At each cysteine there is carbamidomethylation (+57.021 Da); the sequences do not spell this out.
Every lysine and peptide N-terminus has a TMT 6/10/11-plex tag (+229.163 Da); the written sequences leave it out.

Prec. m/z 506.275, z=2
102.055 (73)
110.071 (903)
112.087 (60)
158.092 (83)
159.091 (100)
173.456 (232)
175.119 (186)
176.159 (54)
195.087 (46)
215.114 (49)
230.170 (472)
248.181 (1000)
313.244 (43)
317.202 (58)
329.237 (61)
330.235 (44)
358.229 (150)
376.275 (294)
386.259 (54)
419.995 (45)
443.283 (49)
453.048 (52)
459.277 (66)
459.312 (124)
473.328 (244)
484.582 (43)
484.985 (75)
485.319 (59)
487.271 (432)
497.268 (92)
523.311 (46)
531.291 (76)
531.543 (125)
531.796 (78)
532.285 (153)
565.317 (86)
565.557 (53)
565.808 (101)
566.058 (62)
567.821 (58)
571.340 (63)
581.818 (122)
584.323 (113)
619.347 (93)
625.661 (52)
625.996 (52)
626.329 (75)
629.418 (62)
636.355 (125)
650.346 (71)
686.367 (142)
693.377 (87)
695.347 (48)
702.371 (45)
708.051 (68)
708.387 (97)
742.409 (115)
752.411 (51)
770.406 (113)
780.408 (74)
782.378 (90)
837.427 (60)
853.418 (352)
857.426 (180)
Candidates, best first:
* STFAGSGR, 90%
Mods: only the fixed ones | Formula: C40[13C]4H71N12[15N]O14 | Calculated mass: 1010.5348 Da | Matched intensity: 18% | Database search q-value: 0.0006 | From protein: Sucrase-isomaltase, intestinal (SI, P14410) | Taxon: Homo sapiens | Observed mass: 1010.535 Da
Interpreted peaks:
tag ion	230.170
y1	175.119
b4	636.355
prec-H2O 2+	497.268
b5	693.377
b3	565.317
y1-NH3	158.092
b6	780.408
imm R-NH3	112.087
b7	837.427
b1	317.202
a6	752.411
y2-NH3	215.114
y7	695.347

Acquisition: Taxon: Homo sapiens. Proteolysis was carried out with trypsin. The peptide ions were fragmented by HCD; the mass spectrometer was Orbitrap Fusion.